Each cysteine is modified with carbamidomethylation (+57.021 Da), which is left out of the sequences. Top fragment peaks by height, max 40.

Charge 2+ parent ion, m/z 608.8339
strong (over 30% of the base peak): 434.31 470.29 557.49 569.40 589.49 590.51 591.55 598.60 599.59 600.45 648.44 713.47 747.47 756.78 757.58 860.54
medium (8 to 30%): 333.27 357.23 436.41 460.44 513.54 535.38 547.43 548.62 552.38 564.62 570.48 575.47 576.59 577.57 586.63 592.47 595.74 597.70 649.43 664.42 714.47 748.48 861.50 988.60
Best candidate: NNQLVTLTASR [confident, 99%]
Formula: C50H89N17O18
Precursor error: -3.2 ppm
Explained intensity: 46%
Bonds covered: 7 of 10
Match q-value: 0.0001
Residues the ladder does not order: A9-R11
Fragment matches: 333.27 [y3]; 357.23 [b3]; 434.31 [y4]; 470.29 [b4]; 547.43 [y5]; 552.38 [b5-NH3]; 569.40 [b5]; 570.48 [b5 M+1]; 599.59 [precursor-H2O^2+]; 648.44 [y6]; 649.43 [y6 M+1]; 747.47 [y7]; 748.48 [y7 M+1]; 860.54 [y8]; 861.50 [y8 M+1]; 988.60 [y9]

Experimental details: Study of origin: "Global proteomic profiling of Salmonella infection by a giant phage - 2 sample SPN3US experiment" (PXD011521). For digestion, trypsin was used. Data acquired on LTQ Orbitrap Velos. Fragments were measured at unit resolution, so match them within 0.5 m/z.